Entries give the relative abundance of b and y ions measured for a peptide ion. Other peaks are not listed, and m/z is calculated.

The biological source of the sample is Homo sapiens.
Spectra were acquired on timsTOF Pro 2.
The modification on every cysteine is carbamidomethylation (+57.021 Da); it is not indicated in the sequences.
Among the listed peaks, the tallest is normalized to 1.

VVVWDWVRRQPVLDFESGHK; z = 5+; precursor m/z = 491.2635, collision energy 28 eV
284.172,0.495 <y2>; 341.193,1.000 <y3>; 410.185,0.945 <y7^2>; 428.225,0.890 <y4>; 557.268,0.881 <y5>; 598.838,0.679 <b9^2>; 819.363,0.560 <y7>; 932.447,0.431 <y8>
1031.516,0.661 <y9>

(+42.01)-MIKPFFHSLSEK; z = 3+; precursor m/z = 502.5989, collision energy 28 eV
350.685,0.778 <y6^2>; 363.187,0.778 <y3>; 476.271,0.076 <y4>; 497.753,1.000 <y8^2>; 546.280,0.057 <y9^2>; 563.304,0.519 <y5>; 610.327,0.209 <y10^2>; 666.869,0.570 <y11^2>
700.362,0.544 <y6>; 847.431,0.854 <y7>; 994.499,0.335 <y8>; 1091.552,0.633 <y9>

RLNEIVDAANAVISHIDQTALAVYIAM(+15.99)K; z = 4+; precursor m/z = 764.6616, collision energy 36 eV
365.185,0.893 <y3>; 370.704,0.980 <y6^2>; 420.732,0.785 <b7^2>; 478.269,0.141 <y4>; 491.769,1.000 <b9^2>; 584.309,0.463 <b11^2>; 612.836,0.557 <y11^2>; 626.362,0.624 <b5>
633.844,0.678 <b12^2>; 641.333,0.705 <y5>; 725.430,0.725 <b6>; 740.401,0.550 <y6>; 802.431,0.638 <b15^2>; 811.438,0.705 <y7>; 840.457,0.557 <b7>; 858.973,0.651 <b16^2>
895.479,0.577 <y16^2>; 911.495,0.631 <b8>; 916.487,0.570 <b17^2>; 924.522,0.315 <y8>; 945.014,0.591 <y17^2>; 980.516,0.503 <b18^2>; 980.532,0.745 <y18^2>; 982.532,0.396 <b9>
995.559,0.456 <y9>; 1031.040,0.597 <b19^2>; 1037.554,0.543 <y19^2>; 1066.558,0.651 <b20^2>; 1073.072,0.658 <y20^2>; 1096.575,0.383 <b10>; 1123.100,0.980 <b21^2>; 1158.619,0.597 <b22^2>
1167.612,0.839 <b11>; 1266.680,0.302 <b12>

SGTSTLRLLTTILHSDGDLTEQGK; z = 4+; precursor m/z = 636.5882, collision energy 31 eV
332.193,0.646 <y3>; 408.732,0.646 <b8^2>; 461.235,0.583 <y4>; 562.283,0.747 <y5>; 593.770,1.000 <y11^2>; 675.367,0.487 <y6>; 757.378,0.772 <y14^2>; 791.452,0.329 <b15^2>
807.902,0.747 <y15^2>; 816.457,0.392 <b8>; 847.416,0.285 <y8>; 848.965,0.443 <b16^2>; 929.541,0.741 <b9>; 934.989,0.899 <b18^2>; 962.443,0.588 <y9>; 1049.475,0.386 <y10>
1186.533,0.279 <y11>

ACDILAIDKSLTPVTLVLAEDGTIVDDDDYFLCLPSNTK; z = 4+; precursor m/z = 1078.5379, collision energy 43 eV
347.102,0.430 <b3>; 410.205,0.396 <y7^2>; 460.186,0.260 <b4>; 466.747,0.528 <y8^2>; 546.288,1.000 <y5>; 573.270,0.430 <b5>; 644.307,0.217 <b6>; 651.342,0.647 <b12^2>
659.372,0.638 <y6>; 757.391,0.426 <b7>; 799.927,0.694 <b15^2>; 819.403,0.375 <y7>; 851.867,0.579 <y14^2>; 856.469,0.247 <b16^2>; 906.003,0.366 <b17^2>; 932.487,0.272 <y8>
962.545,0.881 <b18^2>; 998.063,0.111 <b19^2>; 1062.585,0.277 <b20^2>; 1079.555,0.183 <y9>; 1120.098,0.438 <b21^2>; 1148.609,0.523 <b22^2>; 1159.012,0.345 <y20^2>; 1194.531,0.417 <y21^2>
1200.629,0.532 <b11>; 1242.619,0.140 <y10>; 1251.073,0.196 <y22^2>; 1255.675,0.515 <b24^2>; 1300.607,0.434 <y23^2>; 1301.677,0.106 <b12>; 1357.646,0.366 <y11>; 1497.798,0.208 <b14>

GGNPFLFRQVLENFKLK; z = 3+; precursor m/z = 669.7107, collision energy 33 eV
229.093,0.453 <b3>; 388.292,0.506 <y3>; 389.727,0.876 <y6^2>; 446.269,0.565 <y7^2>; 509.267,0.882 <b9^2>; 535.360,0.541 <y4>; 558.801,0.765 <b10^2>; 586.298,0.147 <b6>
637.883,0.629 <y10^2>; 649.403,0.194 <y5>; 711.417,0.606 <y11^2>; 733.367,0.594 <b7>; 767.959,1.000 <y12^2>; 778.446,0.959 <y6>; 841.493,0.129 <y13^2>; 874.468,0.506 <b15^2>
889.468,0.453 <b8>; 890.019,0.906 <y14^2>; 891.530,0.194 <y7>; 947.041,0.477 <y15^2>; 990.598,0.682 <y8>; 1017.526,0.288 <b9>; 1116.595,0.447 <b10>

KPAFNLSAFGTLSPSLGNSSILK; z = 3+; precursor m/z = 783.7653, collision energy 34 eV
373.281,0.272 <y3>; 444.261,0.134 <b4>; 460.313,0.222 <y4>; 488.766,0.239 <b9^2>; 508.293,1.000 <y10^2>; 517.277,0.262 <b10^2>; 547.345,0.344 <y5>; 551.809,0.651 <y11^2>
558.303,0.148 <b5>; 567.801,0.365 <b11^2>; 608.351,0.396 <y12^2>; 624.343,0.236 <b12^2>; 658.875,0.289 <y13^2>; 661.388,0.136 <y6>; 667.859,0.847 <b13^2>; 671.388,0.203 <b6>
718.409,0.585 <y7>; 758.420,0.184 <b7>; 759.901,0.250 <b15^2>; 760.920,0.270 <y15^2>; 816.443,0.138 <b16^2>; 829.457,0.081 <b8>; 831.493,0.360 <y8>; 918.525,0.289 <y9>
945.491,0.184 <b19^2>; 976.525,0.150 <b9>; 1015.578,0.508 <y10>; 1033.547,0.043 <b10>; 1045.549,0.148 <b21^2>; 1062.570,0.224 <y21^2>; 1102.092,0.138 <b22^2>; 1102.610,0.399 <y11>
1134.594,0.153 <b11>; 1215.694,0.134 <y12>; 1247.678,0.284 <b12>; 1316.742,0.198 <y13>; 1334.710,0.126 <b13>; 1373.763,0.134 <y14>; 1520.832,0.107 <y15>

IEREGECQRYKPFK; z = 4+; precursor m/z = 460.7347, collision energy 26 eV
243.134,0.189 <b2>; 294.181,0.587 <y2>; 341.700,0.459 <y5^2>; 391.234,0.982 <y3>; 399.235,0.292 <b3>; 419.750,0.409 <y6^2>; 483.780,0.776 <y7^2>; 501.719,0.438 <b8^2>
519.329,0.399 <y4>; 528.278,0.787 <b4>; 563.795,0.986 <y8^2>; 579.770,0.484 <b9^2>; 585.299,0.246 <b5>; 628.316,0.680 <y9^2>; 656.827,0.366 <y10^2>; 661.301,0.370 <b10^2>
714.342,0.573 <b6>; 721.348,0.666 <y11^2>; 725.349,1.000 <b11^2>; 799.399,0.228 <y12^2>; 874.372,0.388 <b7>; 1002.431,0.295 <b8>; 1126.583,0.210 <y8>

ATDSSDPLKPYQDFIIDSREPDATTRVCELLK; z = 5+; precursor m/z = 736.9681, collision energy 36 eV
331.681,0.608 <y5^2>; 462.183,1.000 <b5>; 577.210,0.462 <b6>; 595.832,0.643 <y10^2>; 783.360,0.562 <b14^2>; 787.347,0.521 <b8>; 915.442,0.485 <b9>; 1002.015,0.374 <y17^2>
1119.619,0.368 <y9>; 1140.045,0.485 <b20^2>; 1189.605,0.415 <y20^2>

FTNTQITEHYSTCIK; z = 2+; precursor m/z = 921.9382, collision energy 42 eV
363.166,0.855 <b3>; 464.214,0.879 <b4>; 592.273,0.548 <b5>; 608.307,1.000 <y5>; 705.357,0.484 <b6>; 771.371,0.637 <y6>; 806.404,0.879 <b7>; 908.429,0.718 <y7>
935.447,0.871 <b8>; 1037.472,0.468 <y8>; 1072.506,0.089 <b9>; 1138.520,0.677 <y9>; 1235.569,0.202 <b10>; 1251.604,0.573 <y10>; 1379.662,0.492 <y11>; 1480.710,0.379 <y12>

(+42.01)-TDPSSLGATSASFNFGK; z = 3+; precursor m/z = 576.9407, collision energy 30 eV
385.695,0.956 <y7^2>; 429.211,0.577 <y8^2>; 479.735,0.599 <y9^2>; 515.254,1.000 <y10^2>; 600.306,0.591 <y12^2>; 699.346,0.694 <y6>; 735.865,0.971 <y15^2>; 770.383,0.263 <y7>
771.352,0.460 <b8>; 857.415,0.489 <y8>; 872.400,0.869 <b9>; 958.463,0.898 <y9>; 959.432,0.548 <b10>; 1030.469,0.475 <b11>